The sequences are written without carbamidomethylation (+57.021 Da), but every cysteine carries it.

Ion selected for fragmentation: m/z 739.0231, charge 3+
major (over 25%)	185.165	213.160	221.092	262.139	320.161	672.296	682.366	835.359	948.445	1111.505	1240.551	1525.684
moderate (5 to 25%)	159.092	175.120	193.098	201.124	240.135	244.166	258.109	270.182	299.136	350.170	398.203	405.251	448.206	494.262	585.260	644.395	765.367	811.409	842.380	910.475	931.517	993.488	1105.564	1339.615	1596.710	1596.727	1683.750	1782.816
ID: LVGYVSAGT[Formyl]VEYLYSHADDK (fairly high)
Theoretical neutral mass: 2214.0481 Da
Precursor mass error: -0.3 ppm
Explained intensity: 72%
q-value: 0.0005
Species: Sordaria macrospora
Observed mass: 2214.047 Da
Identified fragments: [(185.165, "a2"), (193.098, "int. GY-CO"), (213.160, "b2"), (221.092, "int. GY"), (258.109, "int. AGT[Formyl]"), (262.139, "y2"), (270.182, "b3"), (320.161, "int. VGY"), (350.170, "int. YVS"), (448.206, "y4"), (585.260, "y5"), (672.296, "y6"), (835.359, "y7"), (842.380, "y15²⁺"), (948.445, "y8"), (1111.505, "y9"), (1240.551, "y10"), (1339.615, "y11"), (1525.684, "y13"), (1596.710, "y14"), (1683.750, "y15"), (1782.816, "y16")]

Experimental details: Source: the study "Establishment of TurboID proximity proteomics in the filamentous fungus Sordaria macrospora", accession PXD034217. Sample origin: Sordaria macrospora. Conditions of this sample: material: mycelium; medium: Sordaria Westergaard's medium with 50 nM biotin and 40 mg/L arginine; time: 4 days growth; treatment: biotin boost 10 µM, 30 min; extract: biotin affinity purification (Strep-Tactin). enzyme=trypsin. These spectra were measured on Q Exactive HF. These are deconvoluted peaks, so an ion of higher charge, the precursor included, can appear at its 1+ m/z.